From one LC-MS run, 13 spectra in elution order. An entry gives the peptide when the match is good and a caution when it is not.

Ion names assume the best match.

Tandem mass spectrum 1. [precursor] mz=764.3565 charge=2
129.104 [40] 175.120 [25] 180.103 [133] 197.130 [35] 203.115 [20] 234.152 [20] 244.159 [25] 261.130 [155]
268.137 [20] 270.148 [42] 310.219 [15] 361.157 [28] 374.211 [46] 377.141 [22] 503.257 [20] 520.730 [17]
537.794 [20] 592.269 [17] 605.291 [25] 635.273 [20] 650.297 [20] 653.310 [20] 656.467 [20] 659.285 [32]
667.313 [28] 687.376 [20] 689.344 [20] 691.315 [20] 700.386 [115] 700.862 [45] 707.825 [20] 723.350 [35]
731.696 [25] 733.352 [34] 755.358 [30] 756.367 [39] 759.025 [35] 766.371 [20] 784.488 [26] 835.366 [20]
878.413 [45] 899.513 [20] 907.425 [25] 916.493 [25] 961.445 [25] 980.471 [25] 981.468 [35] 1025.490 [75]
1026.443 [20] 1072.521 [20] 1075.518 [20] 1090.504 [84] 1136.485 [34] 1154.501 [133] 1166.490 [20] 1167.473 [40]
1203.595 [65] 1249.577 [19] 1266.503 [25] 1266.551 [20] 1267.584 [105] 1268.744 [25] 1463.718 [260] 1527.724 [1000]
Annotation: 878.413 -> y8 | 1154.501 -> y10 | 1267.584 -> y11 | 707.825 -> y12²⁺ | 261.130 -> b2 | 374.211 -> b3 | 503.257 -> b4 | 650.297 -> b5 | 1166.490 -> b10 | 691.315 -> b12²⁺ | 129.104 -> y1-H2O | 689.344 -> y6-NH3 | 1090.504 -> y10-CH4SO | 1136.485 -> y10-H2O | 1203.595 -> y11-CH4SO | 1249.577 -> y11-H2O | 197.130 -> b2-CH4SO | 755.358 -> precursor-H2O²⁺ | 1527.724 -> precursor
Rank 1: LM(ox)IEM(ox)DGTENKSK, probability 99%
PTMs: oxidation on M2 and oxidation on M5; Backbone bonds with an ion: 7 of 12; Taxon: Homo sapiens; Neutral mass: 1526.698 Da

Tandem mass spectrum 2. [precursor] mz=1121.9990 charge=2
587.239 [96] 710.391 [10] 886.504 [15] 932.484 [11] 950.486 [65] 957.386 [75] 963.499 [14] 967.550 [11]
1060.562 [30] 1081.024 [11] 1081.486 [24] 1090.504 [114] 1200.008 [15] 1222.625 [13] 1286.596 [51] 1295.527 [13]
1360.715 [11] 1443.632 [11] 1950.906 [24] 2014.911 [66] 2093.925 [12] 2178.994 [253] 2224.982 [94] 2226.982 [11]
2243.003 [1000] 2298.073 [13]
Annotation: 1286.596 -> y9 | 2014.911 -> y16 | 587.239 -> b5 | 957.386 -> b9 | 1950.906 -> y16-CH4SO | 2243.003 -> precursor
Rank 1: (ac)-ADSRDPASDQM(ox)QHWKEQR, probability 60%
Neutral mass: 2241.983 Da

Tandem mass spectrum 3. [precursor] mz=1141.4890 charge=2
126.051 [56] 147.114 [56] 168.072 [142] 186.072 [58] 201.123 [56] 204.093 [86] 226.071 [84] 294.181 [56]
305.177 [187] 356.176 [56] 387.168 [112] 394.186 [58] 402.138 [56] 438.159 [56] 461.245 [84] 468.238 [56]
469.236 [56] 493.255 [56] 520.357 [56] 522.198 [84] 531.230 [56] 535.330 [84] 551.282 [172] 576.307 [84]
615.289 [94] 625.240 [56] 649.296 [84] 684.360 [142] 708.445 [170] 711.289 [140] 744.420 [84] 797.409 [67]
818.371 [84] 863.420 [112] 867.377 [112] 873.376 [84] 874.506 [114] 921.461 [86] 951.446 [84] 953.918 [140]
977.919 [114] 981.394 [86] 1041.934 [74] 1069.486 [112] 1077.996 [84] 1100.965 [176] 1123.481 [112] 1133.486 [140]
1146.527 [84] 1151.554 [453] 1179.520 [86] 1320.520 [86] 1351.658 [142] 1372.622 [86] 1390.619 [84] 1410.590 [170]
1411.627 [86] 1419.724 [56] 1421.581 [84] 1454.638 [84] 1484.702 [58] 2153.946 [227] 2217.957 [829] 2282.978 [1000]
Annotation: 147.114 -> y1 | 305.177 -> y3 | 468.238 -> y4 | 615.289 -> y5 | 1179.520 -> y10 | 1410.590 -> y13 | 201.123 -> b2 | 461.245 -> b4 | 1320.520 -> b12 | 1421.581 -> b13 | 711.289 -> b13²⁺ | 551.282 -> y5-CH4SO
Rank 1: TVLM(ox)NHC(cam)SGSC(cam)GTFVM(ox)YSAK, probability 90%
PTMs: oxidation on M4, carbamidomethylation on C7, carbamidomethylation on C11 and oxidation on M16; Backbone bonds with an ion: 10 of 19; Taxon: Homo sapiens; Neutral mass: 2280.963 Da

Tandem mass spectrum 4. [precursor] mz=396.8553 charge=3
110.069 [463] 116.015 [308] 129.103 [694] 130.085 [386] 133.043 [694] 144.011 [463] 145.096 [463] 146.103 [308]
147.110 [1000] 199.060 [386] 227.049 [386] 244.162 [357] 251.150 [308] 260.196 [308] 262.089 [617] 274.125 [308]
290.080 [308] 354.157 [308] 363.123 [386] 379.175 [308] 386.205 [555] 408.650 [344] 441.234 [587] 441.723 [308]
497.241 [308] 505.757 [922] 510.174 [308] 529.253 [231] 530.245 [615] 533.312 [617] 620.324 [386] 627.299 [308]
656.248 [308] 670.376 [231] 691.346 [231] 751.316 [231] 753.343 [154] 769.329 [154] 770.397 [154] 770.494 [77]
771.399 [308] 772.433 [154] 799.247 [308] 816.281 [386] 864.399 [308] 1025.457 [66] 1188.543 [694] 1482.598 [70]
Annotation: 260.196 -> y2 | 533.312 -> y4 | 670.376 -> y5 | 386.205 -> y6²⁺ | 290.080 -> b2 | 656.248 -> b5 | 816.281 -> b6 | 408.650 -> b6²⁺ | 129.103 -> y1-H2O | 130.085 -> y1-NH3 | 441.234 -> y7-H2O²⁺ | 441.723 -> y7-NH3²⁺ | 505.757 -> y8-H2O²⁺ | 799.247 -> b6-NH3 | 133.043 -> a1 | 262.089 -> a2 | 110.069 -> imm(H)
Rank 1: C(cam)EQTHC(cam)IIK, probability 99%
PTMs: carbamidomethylation on C1 and carbamidomethylation on C6; Backbone bonds with an ion: 6 of 8; Taxon: Homo sapiens; Neutral mass: 1187.544 Da

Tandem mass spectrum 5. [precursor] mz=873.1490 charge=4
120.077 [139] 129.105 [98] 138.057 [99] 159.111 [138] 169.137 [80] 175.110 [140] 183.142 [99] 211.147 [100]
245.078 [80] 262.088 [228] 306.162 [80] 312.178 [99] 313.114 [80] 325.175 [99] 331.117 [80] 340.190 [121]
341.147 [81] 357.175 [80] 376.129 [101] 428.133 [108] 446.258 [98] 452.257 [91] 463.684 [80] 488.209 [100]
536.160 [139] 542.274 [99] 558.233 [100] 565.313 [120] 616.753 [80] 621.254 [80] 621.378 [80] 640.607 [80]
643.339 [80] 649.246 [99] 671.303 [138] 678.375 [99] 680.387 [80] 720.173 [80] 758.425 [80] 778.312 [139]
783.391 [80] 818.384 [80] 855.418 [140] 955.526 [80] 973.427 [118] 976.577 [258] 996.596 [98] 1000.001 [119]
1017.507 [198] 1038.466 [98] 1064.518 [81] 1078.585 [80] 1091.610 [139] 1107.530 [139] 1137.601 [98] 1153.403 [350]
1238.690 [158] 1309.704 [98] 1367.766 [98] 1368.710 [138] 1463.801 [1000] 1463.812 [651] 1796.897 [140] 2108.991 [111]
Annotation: 565.313 -> y4 | 976.577 -> y8 | 1091.610 -> y9 | 1238.690 -> y10 | 1309.704 -> y11 | 1463.801 -> y13 | 262.088 -> b2 | 376.129 -> b3 | 536.160 -> b4 | 649.246 -> b5 | 1153.403 -> b10 | 357.175 -> internal LEN
Rank 1: NM(ox)NC(cam)IEM(ox)GGNPLENSGFEPGAFDGLKLNYLR, probability 90%
PTMs: oxidation on M2, carbamidomethylation on C4 and oxidation on M7; Backbone bonds with an ion: 11 of 30; Taxon: Homo sapiens; Neutral mass: 3488.567 Da

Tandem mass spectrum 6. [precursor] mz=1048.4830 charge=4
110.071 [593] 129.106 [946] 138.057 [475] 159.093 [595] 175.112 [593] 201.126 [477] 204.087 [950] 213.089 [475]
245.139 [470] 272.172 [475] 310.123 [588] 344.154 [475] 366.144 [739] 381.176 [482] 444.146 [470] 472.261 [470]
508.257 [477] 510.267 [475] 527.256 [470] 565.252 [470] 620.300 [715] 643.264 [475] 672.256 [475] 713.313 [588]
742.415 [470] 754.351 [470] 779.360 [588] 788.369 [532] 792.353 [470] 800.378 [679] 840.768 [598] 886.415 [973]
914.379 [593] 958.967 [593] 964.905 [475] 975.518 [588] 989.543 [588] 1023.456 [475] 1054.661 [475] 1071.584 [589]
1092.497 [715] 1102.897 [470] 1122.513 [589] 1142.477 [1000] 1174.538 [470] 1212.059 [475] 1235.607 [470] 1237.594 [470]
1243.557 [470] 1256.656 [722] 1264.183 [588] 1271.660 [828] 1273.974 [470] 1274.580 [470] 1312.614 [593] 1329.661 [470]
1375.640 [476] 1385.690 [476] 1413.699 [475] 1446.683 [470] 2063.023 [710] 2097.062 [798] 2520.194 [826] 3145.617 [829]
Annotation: 1071.584 -> y8 | 1271.660 -> y10 | 2063.023 -> y17 | 1212.059 -> y20²⁺ | 2520.194 -> y21 | 1375.640 -> y23²⁺ | 914.379 -> b8 | 1142.477 -> b10 | 964.905 -> b16²⁺ | 110.071 -> imm(H) | 159.093 -> imm(W)
Rank 1: AQSSC(cam)HDKLDWLDDPC(cam)SLNIESANYAEHWC(cam)SLLKK, probability 90%
PTMs: carbamidomethylation on C5, carbamidomethylation on C16 and carbamidomethylation on C30; Backbone bonds with an ion: 9 of 34; Taxon: Homo sapiens; Neutral mass: 4189.903 Da

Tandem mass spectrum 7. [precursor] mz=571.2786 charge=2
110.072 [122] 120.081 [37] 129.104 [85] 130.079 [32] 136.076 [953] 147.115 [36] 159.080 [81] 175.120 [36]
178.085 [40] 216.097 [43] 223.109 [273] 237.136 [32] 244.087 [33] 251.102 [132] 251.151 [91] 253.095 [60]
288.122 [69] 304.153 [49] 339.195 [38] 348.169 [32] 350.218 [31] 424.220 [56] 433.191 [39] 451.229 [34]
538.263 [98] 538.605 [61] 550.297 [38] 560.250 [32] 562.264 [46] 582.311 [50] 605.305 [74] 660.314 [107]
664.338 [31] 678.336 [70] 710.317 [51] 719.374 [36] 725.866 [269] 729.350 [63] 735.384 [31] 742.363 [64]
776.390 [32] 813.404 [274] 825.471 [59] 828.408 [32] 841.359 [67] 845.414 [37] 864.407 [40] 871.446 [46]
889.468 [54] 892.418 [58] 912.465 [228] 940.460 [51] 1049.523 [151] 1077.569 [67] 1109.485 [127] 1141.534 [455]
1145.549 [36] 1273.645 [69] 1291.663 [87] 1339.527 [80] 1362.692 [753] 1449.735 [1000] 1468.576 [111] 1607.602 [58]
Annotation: 175.120 -> y1 | 582.311 -> y4 | 719.374 -> y5 | 776.390 -> y6 | 889.468 -> y7 | 253.095 -> b2 | 348.169 -> b3-H2O | 110.072 -> imm(H) | 120.081 -> imm(F)
Rank 1: HDLGHFM(ox)LR, probability 90%
PTMs: oxidation on M7; Backbone bonds with an ion: 5 of 8; Taxon: Homo sapiens; Neutral mass: 1140.543 Da

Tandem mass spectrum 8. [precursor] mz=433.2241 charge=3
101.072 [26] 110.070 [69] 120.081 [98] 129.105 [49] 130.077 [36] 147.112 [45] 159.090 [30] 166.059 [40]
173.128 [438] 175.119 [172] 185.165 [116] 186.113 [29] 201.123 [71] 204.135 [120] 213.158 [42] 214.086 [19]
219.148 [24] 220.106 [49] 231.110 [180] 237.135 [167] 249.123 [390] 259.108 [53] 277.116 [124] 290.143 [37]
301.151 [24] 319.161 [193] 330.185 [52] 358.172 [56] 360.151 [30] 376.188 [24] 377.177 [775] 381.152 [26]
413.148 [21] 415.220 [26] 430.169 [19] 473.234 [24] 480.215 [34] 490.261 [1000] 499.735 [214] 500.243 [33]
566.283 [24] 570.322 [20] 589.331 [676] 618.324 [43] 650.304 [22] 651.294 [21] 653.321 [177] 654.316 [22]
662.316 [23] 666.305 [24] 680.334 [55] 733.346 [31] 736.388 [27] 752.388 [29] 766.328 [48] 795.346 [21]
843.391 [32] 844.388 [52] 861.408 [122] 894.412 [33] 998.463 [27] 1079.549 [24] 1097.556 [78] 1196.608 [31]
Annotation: 175.119 -> y1 | 290.143 -> y2 | 653.321 -> y5 | 861.408 -> y7 | 998.463 -> y8 | 499.735 -> y8²⁺ | 1097.556 -> y9 | 1196.608 -> y10 | 201.123 -> b2 | 843.391 -> y7-H2O | 844.388 -> y7-NH3 | 1079.549 -> y9-H2O | 173.128 -> a2 | 110.070 -> imm(H)
Rank 1: TVVHHAISYDR, probability 95%
PTMs: none; Backbone bonds with an ion: 7 of 10; Neutral mass: 1296.650 Da

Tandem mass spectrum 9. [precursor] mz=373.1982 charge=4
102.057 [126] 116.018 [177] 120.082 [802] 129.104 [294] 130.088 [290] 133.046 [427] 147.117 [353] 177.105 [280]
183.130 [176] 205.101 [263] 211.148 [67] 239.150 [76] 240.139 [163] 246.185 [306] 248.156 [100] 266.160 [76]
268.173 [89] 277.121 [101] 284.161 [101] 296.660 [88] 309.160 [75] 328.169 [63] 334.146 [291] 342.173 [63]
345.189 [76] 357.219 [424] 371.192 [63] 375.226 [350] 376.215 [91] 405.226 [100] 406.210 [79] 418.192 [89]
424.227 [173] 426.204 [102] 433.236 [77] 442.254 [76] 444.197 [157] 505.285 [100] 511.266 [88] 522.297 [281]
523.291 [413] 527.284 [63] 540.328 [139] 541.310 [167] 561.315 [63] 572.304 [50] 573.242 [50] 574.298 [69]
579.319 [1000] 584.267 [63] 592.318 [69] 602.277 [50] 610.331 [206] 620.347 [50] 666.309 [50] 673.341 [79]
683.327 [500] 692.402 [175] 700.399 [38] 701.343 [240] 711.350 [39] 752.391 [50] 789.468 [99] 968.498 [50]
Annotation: 246.185 -> y2 | 375.226 -> y3 | 522.297 -> y4 | 579.319 -> y5 | 692.402 -> y6 | 789.468 -> y7 | 541.310 -> b5 | 701.343 -> b6 | 968.498 -> b9 | 129.104 -> y1-H2O | 130.088 -> y1-NH3 | 357.219 -> y3-H2O | 561.315 -> y5-H2O | 240.139 -> b2-H2O | 424.227 -> b4-H2O | 523.291 -> b5-H2O | 683.327 -> b6-H2O | 102.057 -> a1 | 673.341 -> a6 | 177.105 -> internal GF-CO | 205.101 -> internal GF | 211.148 -> internal PL | 277.121 -> internal FE | 284.161 -> internal PSV | 444.197 -> internal PSVC(cam) | 120.082 -> imm(F) | 133.046 -> imm(C(cam))
Rank 1: EKPSVC(cam)PLGFEVK, probability 90%
PTMs: carbamidomethylation on C6; Backbone bonds with an ion: 7 of 12; Taxon: Homo sapiens; Neutral mass: 1488.764 Da

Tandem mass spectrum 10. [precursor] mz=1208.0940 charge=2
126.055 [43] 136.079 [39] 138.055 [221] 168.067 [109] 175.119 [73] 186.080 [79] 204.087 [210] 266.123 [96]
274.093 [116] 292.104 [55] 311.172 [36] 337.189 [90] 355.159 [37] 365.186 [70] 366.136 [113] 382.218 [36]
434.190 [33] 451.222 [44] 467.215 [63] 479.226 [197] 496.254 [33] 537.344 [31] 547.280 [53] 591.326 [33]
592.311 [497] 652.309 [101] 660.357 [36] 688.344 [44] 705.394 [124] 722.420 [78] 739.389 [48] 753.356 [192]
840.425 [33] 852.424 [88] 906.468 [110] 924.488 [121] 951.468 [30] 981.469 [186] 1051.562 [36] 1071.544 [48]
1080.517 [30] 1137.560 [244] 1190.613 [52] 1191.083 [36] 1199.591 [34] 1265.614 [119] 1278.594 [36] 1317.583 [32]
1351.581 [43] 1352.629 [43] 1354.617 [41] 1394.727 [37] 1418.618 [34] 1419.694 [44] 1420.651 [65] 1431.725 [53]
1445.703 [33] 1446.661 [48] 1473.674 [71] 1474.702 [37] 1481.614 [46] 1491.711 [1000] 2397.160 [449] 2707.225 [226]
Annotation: 175.119 -> y1 | 652.309 -> y5 | 753.356 -> y6 | 852.424 -> y7 | 981.469 -> y8 | 1137.560 -> y10 | 1265.614 -> y11 | 1491.711 -> y13 | 496.254 -> b5 | 722.420 -> b7 | 924.488 -> b9 | 1474.702 -> y13-NH3 | 951.468 -> y17-H2O²⁺ | 365.186 -> b4-NH3 | 479.226 -> b5-NH3 | 591.326 -> b6-H2O | 592.311 -> b6-NH3 | 705.394 -> b7-NH3 | 906.468 -> b9-H2O | 1199.591 -> precursor-NH3²⁺ | 311.172 -> internal PVN | 537.344 -> internal PVNLL
Rank 1: QGPVNLLSDPEQGVEVTGQYER, probability 99%
PTMs: none; Backbone bonds with an ion: 10 of 21; Taxon: Homo sapiens; Neutral mass: 2414.173 Da

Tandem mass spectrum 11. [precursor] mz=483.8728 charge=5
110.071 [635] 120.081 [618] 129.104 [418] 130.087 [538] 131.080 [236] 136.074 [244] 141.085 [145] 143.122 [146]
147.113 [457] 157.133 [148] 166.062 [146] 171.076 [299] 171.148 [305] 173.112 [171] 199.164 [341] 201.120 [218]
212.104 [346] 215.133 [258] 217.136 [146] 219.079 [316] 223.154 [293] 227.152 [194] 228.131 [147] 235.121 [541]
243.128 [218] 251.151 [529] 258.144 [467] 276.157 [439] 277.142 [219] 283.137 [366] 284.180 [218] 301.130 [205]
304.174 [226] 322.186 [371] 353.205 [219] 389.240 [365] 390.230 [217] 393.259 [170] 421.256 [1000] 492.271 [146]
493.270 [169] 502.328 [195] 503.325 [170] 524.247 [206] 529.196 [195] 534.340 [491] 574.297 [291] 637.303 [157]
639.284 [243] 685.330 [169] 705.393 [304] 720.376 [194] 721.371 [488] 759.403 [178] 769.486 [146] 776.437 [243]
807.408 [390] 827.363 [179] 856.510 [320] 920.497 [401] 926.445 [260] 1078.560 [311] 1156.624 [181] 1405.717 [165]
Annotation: 147.113 -> y1 | 276.157 -> y2 | 389.240 -> y3 | 502.328 -> y4 | 769.486 -> y7 | 856.510 -> y8 | 1156.624 -> y10 | 251.151 -> b2 | 322.186 -> b3 | 421.256 -> b4 | 534.340 -> b5 | 705.393 -> b7 | 353.205 -> b7²⁺ | 776.437 -> b8 | 129.104 -> y1-H2O | 130.087 -> y1-NH3 | 258.144 -> y2-H2O | 304.174 -> b3-H2O | 759.403 -> b8-NH3 | 223.154 -> a2 | 393.259 -> a4 | 235.121 -> internal PH | 301.130 -> internal HY | 639.284 -> internal PHYSPG | 110.071 -> imm(H) | 136.074 -> imm(Y)
Rank 1: HLAVLNGAVVSTPHYSPGLLIEK, probability 99%
PTMs: none; Backbone bonds with an ion: 13 of 22; Taxon: Homo sapiens; Neutral mass: 2414.328 Da

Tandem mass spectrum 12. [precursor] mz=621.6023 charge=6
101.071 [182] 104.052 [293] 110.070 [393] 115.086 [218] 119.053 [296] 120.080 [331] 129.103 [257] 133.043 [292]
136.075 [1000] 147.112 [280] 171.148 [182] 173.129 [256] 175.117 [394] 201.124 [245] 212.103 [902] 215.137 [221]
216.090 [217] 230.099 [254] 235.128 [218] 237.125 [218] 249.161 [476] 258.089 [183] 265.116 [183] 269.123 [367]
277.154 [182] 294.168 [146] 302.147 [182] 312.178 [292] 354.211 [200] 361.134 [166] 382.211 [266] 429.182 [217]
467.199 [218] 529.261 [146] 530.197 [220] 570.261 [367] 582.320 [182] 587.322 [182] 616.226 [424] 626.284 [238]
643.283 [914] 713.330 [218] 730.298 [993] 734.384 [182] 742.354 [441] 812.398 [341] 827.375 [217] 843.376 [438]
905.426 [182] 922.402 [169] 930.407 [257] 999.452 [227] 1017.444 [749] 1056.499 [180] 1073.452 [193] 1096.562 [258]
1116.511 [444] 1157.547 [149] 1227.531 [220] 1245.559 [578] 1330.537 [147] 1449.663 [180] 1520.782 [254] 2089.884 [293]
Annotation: 175.117 -> y1 | 312.178 -> y2 | 570.261 -> y4 | 730.298 -> y5 | 843.376 -> y6 | 930.407 -> y7 | 1017.444 -> y8 | 1116.511 -> y9 | 1245.559 -> y10 | 922.402 -> y15²⁺ | 2089.884 -> y17 | 530.197 -> b5 | 643.283 -> b6 | 742.354 -> b7 | 905.426 -> b8 | 294.168 -> y2-H2O | 1227.531 -> y10-H2O | 173.129 -> internal SL-CO | 201.124 -> internal SL | 249.161 -> internal YL-CO | 258.089 -> internal C(cam)P | 269.123 -> internal PGN | 277.154 -> internal YL | 361.134 -> internal ESGS | 382.211 -> internal PGNL | 104.052 -> imm(M) | 110.070 -> imm(H) | 133.043 -> imm(C(cam)) | 136.075 -> imm(Y)
Rank 1: TC(cam)PGNLVYLESGSPC(cam)MDTC(cam)SHLEVSSLC(cam)EEHR, probability 90%
PTMs: carbamidomethylation on C2, carbamidomethylation on C15, carbamidomethylation on C19 and carbamidomethylation on C28; Backbone bonds with an ion: 15 of 31; Taxon: Homo sapiens; Neutral mass: 3723.570 Da

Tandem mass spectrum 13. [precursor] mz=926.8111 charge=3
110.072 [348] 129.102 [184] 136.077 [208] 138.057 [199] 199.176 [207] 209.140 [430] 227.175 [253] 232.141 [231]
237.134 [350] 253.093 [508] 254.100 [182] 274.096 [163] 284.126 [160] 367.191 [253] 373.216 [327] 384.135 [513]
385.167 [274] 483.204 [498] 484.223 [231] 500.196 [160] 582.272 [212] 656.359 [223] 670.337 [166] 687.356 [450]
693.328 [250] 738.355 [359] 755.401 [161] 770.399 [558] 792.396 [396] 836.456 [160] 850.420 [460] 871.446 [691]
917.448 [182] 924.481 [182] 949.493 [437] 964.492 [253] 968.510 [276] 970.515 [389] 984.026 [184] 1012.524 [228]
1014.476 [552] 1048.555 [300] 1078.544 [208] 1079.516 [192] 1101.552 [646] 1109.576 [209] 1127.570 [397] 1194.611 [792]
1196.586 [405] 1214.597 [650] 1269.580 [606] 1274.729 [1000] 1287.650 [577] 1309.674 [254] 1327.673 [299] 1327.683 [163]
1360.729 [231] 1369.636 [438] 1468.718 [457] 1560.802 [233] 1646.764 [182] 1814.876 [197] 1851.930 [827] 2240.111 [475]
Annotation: 373.216 -> y3 | 656.359 -> y5 | 770.399 -> y7 | 871.446 -> y8 | 970.515 -> y9 | 1101.552 -> y10 | 1287.650 -> y12 | 1127.570 -> y22²⁺ | 968.510 -> b10 | 1194.611 -> b12 | 1048.555 -> b11-NH3 | 1560.802 -> b16-H2O | 284.126 -> internal EGP
Rank 1: RLTGPGLSEGPEPSISVMVTGGPWPTR, probability 90%
PTMs: none; Backbone bonds with an ion: 10 of 26; Taxon: Homo sapiens; Neutral mass: 2777.411 Da

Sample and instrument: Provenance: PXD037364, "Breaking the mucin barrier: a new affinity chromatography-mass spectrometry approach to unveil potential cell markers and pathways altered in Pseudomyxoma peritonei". Species in the dataset: Homo sapiens and Trypanosoma cruzi cruzi. The proteins were cleaved with trypsin. The instrument was TripleTOF 6600.